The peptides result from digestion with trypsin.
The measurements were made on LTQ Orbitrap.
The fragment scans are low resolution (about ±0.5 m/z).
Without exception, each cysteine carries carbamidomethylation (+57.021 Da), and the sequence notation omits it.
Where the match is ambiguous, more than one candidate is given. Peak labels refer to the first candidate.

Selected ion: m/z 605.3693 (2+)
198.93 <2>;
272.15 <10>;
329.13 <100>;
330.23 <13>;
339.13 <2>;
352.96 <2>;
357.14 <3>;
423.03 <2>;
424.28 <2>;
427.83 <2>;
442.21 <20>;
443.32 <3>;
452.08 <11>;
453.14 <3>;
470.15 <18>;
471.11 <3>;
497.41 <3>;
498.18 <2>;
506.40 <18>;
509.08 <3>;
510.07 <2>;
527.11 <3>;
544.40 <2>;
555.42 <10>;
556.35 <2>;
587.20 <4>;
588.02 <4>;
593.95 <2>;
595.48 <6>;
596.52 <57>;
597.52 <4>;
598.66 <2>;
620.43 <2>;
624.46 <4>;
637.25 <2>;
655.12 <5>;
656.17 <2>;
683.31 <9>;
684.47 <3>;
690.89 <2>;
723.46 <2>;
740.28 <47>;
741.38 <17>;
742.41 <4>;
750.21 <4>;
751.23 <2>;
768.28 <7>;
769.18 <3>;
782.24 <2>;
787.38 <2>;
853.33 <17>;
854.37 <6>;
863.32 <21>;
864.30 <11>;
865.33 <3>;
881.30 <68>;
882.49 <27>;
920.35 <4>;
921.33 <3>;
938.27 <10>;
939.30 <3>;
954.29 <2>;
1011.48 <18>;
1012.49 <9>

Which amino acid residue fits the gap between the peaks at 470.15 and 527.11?
It works out to 56.96, which fits glycine (G) (residue mass 57.02).

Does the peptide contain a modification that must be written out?
No, none to report.

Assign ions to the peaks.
{"272.15": "y2 +PR", "329.13": "y3 +G", "555.42": "y5 +IL", "683.31": "y6 +Q", "740.28": "y7 +G", "853.33": "y8 +L", "1011.48": "y10 +GT", "506.40": "y10 2+", "198.93": "b2 +VV", "357.14": "b4 +GT", "470.15": "b5 +L", "527.11": "b6 +G", "655.12": "b7 +Q", "768.28": "b8 +I", "881.30": "b9 +L", "938.27": "b10 +G", "452.08": "b5-H2O", "509.08": "b6-H2O", "637.25": "b7-H2O", "750.21": "b8-H2O", "863.32": "b9-H2O", "920.35": "b10-H2O", "442.21": "y4 or a5", "596.52": "p-H2O 2+", "453.14": "b5-H2O iso1", "471.11": "b5 iso1", "556.35": "y5 iso1", "656.17": "b7 iso1", "684.47": "y6 iso1", "741.38": "y7 iso1", "769.18": "b8 iso1", "854.37": "y8 iso1", "864.30": "b9-H2O iso1", "882.49": "b9 iso1", "939.30": "b10 iso1", "1012.49": "y10 iso1"}

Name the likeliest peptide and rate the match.
#1 VVGTLGQILGPR (confidence 99%)

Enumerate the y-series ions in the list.
y2, y3, y5, y6, y7, y8 and y10.

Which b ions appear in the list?
b2, b4, b5, b6, b7, b8, b9 and b10.

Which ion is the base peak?
The ion observed at m/z 329.13 is y3. It represents the last 3 residues (GPR), charge 1+.